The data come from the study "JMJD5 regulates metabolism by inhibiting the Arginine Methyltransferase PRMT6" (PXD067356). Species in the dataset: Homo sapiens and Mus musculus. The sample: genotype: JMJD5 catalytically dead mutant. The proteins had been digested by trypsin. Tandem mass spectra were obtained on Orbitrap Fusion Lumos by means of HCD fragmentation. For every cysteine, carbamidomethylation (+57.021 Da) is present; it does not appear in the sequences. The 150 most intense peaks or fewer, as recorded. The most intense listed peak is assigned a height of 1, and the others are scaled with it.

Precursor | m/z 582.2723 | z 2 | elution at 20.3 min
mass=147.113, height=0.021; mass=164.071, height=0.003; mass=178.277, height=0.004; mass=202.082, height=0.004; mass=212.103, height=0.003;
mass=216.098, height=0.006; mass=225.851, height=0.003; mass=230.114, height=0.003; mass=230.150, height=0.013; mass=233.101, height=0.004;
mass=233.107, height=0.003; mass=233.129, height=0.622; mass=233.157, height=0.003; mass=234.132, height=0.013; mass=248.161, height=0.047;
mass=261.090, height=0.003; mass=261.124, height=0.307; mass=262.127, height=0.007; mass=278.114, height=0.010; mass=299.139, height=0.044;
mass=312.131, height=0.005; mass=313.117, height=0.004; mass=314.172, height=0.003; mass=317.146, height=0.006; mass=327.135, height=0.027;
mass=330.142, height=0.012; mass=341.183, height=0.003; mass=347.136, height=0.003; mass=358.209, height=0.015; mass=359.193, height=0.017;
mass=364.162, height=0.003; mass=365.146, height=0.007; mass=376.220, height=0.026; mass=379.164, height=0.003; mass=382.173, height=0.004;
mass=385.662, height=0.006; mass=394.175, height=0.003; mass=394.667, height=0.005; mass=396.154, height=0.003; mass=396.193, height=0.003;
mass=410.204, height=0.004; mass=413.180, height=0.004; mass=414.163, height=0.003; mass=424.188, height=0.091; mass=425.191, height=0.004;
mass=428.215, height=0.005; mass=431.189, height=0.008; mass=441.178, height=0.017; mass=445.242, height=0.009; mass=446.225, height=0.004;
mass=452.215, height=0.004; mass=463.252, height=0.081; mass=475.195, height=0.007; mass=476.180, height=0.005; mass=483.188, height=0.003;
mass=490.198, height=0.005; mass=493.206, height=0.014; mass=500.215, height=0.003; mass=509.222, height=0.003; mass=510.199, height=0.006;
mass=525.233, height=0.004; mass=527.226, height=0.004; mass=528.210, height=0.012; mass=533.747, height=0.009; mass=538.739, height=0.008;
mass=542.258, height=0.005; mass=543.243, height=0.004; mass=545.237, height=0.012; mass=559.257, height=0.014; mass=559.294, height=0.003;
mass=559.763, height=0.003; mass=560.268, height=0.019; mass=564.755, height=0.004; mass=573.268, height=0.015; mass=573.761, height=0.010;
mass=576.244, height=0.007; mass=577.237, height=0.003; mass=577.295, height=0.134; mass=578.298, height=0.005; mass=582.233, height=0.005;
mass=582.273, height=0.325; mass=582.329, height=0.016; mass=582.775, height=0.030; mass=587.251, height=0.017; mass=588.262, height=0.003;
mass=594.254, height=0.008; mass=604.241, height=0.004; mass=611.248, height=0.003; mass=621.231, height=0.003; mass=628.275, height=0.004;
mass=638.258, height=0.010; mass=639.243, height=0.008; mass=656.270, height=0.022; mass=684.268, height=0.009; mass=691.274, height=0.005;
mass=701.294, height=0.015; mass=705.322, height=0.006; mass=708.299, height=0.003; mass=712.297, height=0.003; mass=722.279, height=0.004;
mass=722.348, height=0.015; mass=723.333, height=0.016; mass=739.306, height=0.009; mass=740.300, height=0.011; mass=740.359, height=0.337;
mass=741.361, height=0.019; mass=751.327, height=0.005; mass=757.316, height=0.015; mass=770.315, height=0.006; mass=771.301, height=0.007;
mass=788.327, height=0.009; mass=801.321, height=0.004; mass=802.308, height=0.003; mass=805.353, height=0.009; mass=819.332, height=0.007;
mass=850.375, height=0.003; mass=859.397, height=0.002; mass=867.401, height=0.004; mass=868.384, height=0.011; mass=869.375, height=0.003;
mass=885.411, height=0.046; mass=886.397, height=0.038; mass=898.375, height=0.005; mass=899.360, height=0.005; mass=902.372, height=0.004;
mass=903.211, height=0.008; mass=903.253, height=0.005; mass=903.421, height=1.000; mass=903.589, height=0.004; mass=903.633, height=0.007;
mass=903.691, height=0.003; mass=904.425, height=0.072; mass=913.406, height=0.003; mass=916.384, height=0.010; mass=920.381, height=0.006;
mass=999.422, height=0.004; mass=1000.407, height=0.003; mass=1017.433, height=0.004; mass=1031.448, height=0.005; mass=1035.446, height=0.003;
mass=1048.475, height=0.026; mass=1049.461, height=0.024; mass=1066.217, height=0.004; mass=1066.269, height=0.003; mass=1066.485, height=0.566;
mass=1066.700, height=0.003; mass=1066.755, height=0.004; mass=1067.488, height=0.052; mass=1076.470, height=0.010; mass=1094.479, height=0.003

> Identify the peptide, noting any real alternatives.
PYYYNSQTK (prob. 99%)

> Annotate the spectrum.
[(147.113, "y1"), (202.082, "int(NS)"), (212.103, "int(QT-H2O)"), (216.098, "int(SQ)"), (230.114, "int(QT)"), (230.150, "y2-H2O"), (233.129, "a2"), (234.132, "a2 M+1"), (248.161, "y2"), (261.124, "b2"), (262.127, "b2 M+1"), (278.114, "int(YN)"), (299.139, "int(YY-CO)"), (312.131, "int(NSQ-H2O)"), (317.146, "int(SQT)"), (327.135, "int(YY)"), (330.142, "int(NSQ)"), (347.136, "int(YNS-H2O)"), (358.209, "y3-H2O"), (359.193, "y3-NH3"), (365.146, "int(YNS)"), (376.220, "y3"), (396.193, "a3"), (424.188, "b3"), (425.191, "b3 M+1"), (431.189, "int(NSQT)"), (441.178, "int(YYN)"), (445.242, "y4-H2O"), (446.225, "y4-NH3"), (452.215, "y7^2+"), (463.252, "y4"), (490.198, "int(YYY)"), (493.206, "int(YNSQ)"), (525.233, "y8-NH3^2+"), (528.210, "int(YYNS)"), (533.747, "y8^2+"), (559.257, "a4"), (560.268, "y5-NH3"), (573.268, "parent-H2O^2+"), (573.761, "parent-NH3^2+"), (577.295, "y5"), (578.298, "y5 M+1"), (582.273, "parent^2+"), (582.775, "parent^2+ M+1"), (587.251, "b4"), (604.241, "int(YYYN)"), (684.268, "b5-NH3"), (701.294, "b5"), (722.348, "y6-H2O"), (723.333, "y6-NH3"), (740.359, "y6"), (741.361, "y6 M+1"), (770.315, "b6-H2O"), (771.301, "b6-NH3"), (788.327, "b6"), (885.411, "y7-H2O"), (886.397, "y7-NH3"), (898.375, "b7-H2O"), (899.360, "b7-NH3"), (903.421, "y7"), (916.384, "b7"), (999.422, "b8-H2O"), (1000.407, "b8-NH3"), (1017.433, "b8"), (1048.475, "y8-H2O"), (1049.461, "y8-NH3"), (1066.485, "y8"), (1067.488, "y8 M+1")]

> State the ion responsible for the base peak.
At m/z 903.421: y7, corresponding to the last 7 residues (YYNSQTK), charge 1+.

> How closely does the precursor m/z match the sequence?
Referenced to the computed m/z of 582.2720, the error is +0.5 ppm.